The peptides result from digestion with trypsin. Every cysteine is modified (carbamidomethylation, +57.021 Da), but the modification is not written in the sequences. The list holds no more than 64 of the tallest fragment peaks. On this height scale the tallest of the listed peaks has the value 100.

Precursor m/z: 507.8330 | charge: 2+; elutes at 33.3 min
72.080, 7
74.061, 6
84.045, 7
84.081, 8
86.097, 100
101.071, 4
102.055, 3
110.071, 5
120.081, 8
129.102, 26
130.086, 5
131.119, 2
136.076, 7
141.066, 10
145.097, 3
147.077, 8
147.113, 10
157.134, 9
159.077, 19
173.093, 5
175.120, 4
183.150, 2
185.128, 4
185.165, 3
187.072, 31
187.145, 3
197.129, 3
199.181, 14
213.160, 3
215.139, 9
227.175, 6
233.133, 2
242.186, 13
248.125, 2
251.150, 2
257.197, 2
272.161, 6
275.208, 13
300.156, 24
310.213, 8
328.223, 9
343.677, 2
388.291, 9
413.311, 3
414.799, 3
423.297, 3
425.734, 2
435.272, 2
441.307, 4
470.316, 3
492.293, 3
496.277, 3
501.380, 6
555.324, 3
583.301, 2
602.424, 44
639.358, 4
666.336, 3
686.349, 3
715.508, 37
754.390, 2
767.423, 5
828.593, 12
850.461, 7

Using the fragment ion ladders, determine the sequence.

The precursor's neutral mass is 1013.651 Da, given m/z 507.8330 and charge 2+.

y fragments, read from the C-terminus, starting with one water and one proton (19.018):
y1 147.113: +128.095 = K
y2 275.208: +128.095 = K
y3 388.291: +113.083 = L/I
y4 501.380: +113.089 = L/I
y5 602.424: +101.044 = T
y6 715.508: +113.084 = L/I
y7 828.593: +113.085 = L/I
Going from the last y ion to the whole peptide (MH+): 186.07 = perhaps W, or A + D, or E + G (order unknown)

b ladder, starting at 1.007 for a proton, read from the N-terminus:
b? 187.072: +186.065 = perhaps W, or A + D, or E + G (order unknown)
b? 300.156: +113.084 = L/I

Combined: [gap 186.065]LLTLLKK. These steps give only the mass of each gap. L = Leu or Ile.

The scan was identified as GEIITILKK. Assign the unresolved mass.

186.065 = GE (calculated 186.064)
Calculated mass 1013.648 Da; observed 1013.651 Da.

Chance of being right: 0.99
Peaks accounted for:
| m/z | ion |
|---|---|
| 86.097 | L/I immonium |
| 602.424 | y(5) |
| 715.508 | y(6) |
| 187.072 | b(2) |
| 129.102 | y(1)-H2O |
| 300.156 | b(3) |
| 159.077 | a(2) |
| 199.181 | int(II-CO) |
| 242.186 | int(LK) |
| 275.208 | y(2) |
| 828.593 | y(7) |
| 147.113 | y(1) |
| 388.291 | y(3) |
| 328.223 | int(IIT) |
| 215.139 | int(IT) |
| 310.213 | int(IIT-H2O) |
| 84.081 | K-NH3 immonium |
| 84.045 | E-H2O immonium |
| 501.380 | y(4) |
| 227.175 | int(II) |
| 74.061 | T immonium |
| 272.161 | a(3) |
| 130.086 | y(1)-NH3 |
| 441.307 | int(IITI) |
| 414.799 | y(7)++ |
| 187.145 | int(IT-CO) |
| 102.055 | E immonium |
| 197.129 | int(IT-H2O) |
| 470.316 | y(8)-H2O++ |
| 496.277 | b(5)-H2O |
| 257.197 | y(2)-H2O |